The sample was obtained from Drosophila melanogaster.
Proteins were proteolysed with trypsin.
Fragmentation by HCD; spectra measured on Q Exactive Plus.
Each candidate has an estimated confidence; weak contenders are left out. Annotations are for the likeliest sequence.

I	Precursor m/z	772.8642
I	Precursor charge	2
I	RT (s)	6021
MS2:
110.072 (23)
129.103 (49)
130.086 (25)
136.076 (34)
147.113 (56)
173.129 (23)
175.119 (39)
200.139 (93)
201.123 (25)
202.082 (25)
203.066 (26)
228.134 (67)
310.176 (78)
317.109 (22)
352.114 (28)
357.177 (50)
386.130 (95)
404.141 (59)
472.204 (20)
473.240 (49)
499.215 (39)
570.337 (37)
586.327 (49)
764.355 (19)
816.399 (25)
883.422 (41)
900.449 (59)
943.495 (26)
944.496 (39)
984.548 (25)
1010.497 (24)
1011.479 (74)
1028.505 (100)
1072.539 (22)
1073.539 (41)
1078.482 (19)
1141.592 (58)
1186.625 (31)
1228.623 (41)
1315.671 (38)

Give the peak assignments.
y1+ 147.113
y2+ 310.176
y3+ 473.240
y4+ 586.327
y7+ 900.449
y8+ 1028.505
y9+ 1141.592
y10+ 1228.623
b2+ 203.066
b3+ 317.109
b4+ 404.141
y1-H2O+ 129.103
y1-NH3+ 130.086
y7-NH3+ 883.422
y8-H2O+ 1010.497
y8-NH3+ 1011.479
b4-H2O+ 386.130
b5-H2O+ 499.215
prec-NH3++ 764.355
int(SL-CO) 173.129
int(SL) 201.123
int(SN) 202.082
Y immonium 136.076

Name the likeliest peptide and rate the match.
DSNSLQQGELYYK (almost certain)
Apparently also in the isolation window: NIELESNTAGPIQR/2 at m/z 771.40, with y1+ 175.119, b2+ 228.134, b3+ 357.177, y5+ 570.337, y9+ 943.495, y10+ 1072.539